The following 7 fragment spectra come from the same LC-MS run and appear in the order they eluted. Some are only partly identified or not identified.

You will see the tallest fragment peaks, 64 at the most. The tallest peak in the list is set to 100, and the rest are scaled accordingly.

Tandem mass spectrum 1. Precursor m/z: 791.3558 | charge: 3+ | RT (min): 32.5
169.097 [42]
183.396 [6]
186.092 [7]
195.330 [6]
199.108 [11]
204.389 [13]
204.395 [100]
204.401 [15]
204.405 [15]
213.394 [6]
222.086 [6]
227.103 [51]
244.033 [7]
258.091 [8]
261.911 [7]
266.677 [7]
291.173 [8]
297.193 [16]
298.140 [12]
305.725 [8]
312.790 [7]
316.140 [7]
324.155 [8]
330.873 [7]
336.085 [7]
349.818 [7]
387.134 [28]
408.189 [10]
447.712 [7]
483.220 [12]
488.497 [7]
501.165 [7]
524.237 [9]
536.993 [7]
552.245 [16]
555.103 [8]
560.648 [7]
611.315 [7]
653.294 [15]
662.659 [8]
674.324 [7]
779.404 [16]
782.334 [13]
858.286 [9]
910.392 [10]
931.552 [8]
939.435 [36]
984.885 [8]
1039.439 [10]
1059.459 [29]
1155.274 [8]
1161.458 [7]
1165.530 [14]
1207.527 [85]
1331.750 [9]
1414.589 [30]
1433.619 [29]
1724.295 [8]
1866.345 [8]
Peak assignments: none made
First choice: no confident match
Measured neutral mass: 2371.046 Da

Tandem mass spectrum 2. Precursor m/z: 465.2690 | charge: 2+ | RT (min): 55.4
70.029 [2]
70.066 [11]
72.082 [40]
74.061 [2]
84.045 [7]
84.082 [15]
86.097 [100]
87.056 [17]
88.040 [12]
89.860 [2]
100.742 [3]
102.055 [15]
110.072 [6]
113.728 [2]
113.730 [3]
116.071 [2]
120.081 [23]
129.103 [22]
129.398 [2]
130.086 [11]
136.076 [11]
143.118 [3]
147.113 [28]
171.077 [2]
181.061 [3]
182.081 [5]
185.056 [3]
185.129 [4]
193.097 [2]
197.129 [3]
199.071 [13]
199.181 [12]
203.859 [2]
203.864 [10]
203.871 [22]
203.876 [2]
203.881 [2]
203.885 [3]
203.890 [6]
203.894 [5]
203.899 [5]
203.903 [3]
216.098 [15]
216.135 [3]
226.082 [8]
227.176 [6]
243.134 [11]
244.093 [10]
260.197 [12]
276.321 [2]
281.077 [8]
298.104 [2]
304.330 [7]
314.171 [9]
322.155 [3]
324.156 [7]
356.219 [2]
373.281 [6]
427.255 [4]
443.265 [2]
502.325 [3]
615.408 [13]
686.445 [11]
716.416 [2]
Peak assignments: y1 +K at 147.113, y2 +I at 260.197, y3 +I at 373.281, y4 +E at 502.325, y5 +L at 615.408, y6 +A at 686.445, b2 +NE at 244.093, y1-H2O at 129.103, y1-NH3 at 130.086, b2-H2O at 226.082, b3-NH3 at 298.104, a1 at 87.056, a2 at 216.098, int(EAL) at 314.171, int(LEI) at 356.219, int(ALEI) at 427.255, imm E-H2O at 84.045, imm K-NH3 at 84.082, imm L/I at 86.097, imm E at 102.055
First choice: NEALEIIK (fairly high)
Cleavages seen: 6 of 7; Measured neutral mass: 928.523 Da

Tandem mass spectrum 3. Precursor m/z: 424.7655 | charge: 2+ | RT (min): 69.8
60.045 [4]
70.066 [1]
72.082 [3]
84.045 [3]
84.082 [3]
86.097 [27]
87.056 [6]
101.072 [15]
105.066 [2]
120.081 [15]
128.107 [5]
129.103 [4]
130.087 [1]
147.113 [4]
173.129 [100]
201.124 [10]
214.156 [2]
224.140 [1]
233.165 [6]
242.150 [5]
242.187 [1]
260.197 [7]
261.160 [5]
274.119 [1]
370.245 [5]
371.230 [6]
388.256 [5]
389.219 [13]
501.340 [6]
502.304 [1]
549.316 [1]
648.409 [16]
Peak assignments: none made
First choice: no confident match
Measured neutral mass: 847.516 Da

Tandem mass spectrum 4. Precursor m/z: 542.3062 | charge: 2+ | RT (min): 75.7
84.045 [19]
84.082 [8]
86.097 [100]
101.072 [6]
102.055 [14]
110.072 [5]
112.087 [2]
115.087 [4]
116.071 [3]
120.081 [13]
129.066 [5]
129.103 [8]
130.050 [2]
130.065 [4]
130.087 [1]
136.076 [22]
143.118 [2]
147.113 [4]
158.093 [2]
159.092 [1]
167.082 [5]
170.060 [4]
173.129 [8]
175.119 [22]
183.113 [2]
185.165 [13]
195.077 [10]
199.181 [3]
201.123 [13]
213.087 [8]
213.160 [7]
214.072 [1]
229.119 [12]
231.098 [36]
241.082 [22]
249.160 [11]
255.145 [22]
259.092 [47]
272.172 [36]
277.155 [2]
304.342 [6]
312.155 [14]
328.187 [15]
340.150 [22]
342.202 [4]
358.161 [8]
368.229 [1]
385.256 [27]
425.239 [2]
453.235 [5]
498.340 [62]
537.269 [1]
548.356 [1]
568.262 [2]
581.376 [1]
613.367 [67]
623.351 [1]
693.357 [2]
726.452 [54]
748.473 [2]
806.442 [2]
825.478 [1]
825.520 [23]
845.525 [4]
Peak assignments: y1 +R at 175.119, y5 at 613.367, y6 +L at 726.452, y7 +V at 825.520, b2 +EE at 259.092, b3 +V at 358.161, y1-NH3 at 158.093, b2-H2O at 241.082, b3-H2O at 340.150, b4-H2O at 453.235, a1 at 102.055, a2 at 231.098, int(VL-CO) at 185.165, int(EV-CO) at 201.123, int(VL) at 213.160, int(EV) at 229.119, int(EVL) at 342.202, imm E-H2O at 84.045, imm L/I at 86.097, imm R-NH3 at 112.087
First choice: EEVLEPVLR (medium); else EEVLEVPLR (very low)
The order of two neighbouring residues is in doubt.
Measured neutral mass: 1082.598 Da

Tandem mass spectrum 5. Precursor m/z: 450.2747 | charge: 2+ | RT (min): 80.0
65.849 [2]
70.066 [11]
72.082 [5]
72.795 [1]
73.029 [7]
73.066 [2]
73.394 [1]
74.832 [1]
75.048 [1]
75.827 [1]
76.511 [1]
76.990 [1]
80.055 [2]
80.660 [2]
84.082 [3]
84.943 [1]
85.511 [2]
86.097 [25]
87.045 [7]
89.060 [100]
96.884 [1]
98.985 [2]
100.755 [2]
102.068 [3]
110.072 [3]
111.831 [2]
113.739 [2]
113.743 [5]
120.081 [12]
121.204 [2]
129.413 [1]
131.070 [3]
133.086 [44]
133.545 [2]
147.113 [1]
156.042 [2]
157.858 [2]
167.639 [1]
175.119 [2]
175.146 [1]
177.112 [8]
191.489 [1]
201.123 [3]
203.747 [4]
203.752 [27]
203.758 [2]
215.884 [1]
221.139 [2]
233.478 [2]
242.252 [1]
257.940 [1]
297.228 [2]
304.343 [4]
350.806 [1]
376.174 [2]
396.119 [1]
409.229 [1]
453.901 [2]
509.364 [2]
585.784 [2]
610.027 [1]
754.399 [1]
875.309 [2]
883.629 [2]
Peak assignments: none made
First choice: no reliable match
Measured neutral mass: 898.535 Da

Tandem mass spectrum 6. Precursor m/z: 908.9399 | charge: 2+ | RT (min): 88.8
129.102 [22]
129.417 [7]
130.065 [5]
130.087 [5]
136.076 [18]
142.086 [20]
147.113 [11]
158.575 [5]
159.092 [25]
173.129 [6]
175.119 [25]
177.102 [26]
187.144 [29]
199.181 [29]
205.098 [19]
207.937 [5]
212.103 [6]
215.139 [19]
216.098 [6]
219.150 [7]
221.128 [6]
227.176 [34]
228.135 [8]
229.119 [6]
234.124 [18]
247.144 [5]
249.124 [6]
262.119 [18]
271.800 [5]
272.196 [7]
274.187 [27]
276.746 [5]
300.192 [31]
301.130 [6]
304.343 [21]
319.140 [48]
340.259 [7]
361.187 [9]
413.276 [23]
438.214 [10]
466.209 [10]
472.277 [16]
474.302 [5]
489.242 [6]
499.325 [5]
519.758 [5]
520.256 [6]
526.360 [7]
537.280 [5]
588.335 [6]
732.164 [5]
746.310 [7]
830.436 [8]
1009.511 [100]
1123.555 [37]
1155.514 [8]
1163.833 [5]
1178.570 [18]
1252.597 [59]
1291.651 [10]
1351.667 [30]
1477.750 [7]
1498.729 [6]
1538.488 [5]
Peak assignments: y1 +R at 175.119, y2 +V at 274.187, y8 at 1009.511, y9 +N at 1123.555, y10 +E at 1252.597, y11 +V at 1351.667, y12 +F at 1498.729, b2 +GF at 205.098, b3 +N at 319.140, b4 +F at 466.209, b3-H2O at 301.130, a2 at 177.102, a4 at 438.214, int(NP) at 212.103, int(FV-CO) at 219.150, int(VE) at 229.119, int(FN-CO) at 234.124, int(FV) at 247.144, int(FN) at 262.119, int(NFV) at 361.187
First choice: GFNFVENPSFQFEVR (high)
Cleavages seen: 8 of 14; Measured neutral mass: 1815.865 Da

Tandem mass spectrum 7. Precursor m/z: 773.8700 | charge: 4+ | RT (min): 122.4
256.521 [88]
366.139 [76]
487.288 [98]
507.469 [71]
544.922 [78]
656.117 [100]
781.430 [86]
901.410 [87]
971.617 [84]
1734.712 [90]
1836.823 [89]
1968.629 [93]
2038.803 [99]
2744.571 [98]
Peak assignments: none made
First choice: no confident match
Measured neutral mass: 3091.451 Da

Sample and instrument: Peptides were produced with trypsin as the protease. Measurements were performed with Q Exactive as the instrument.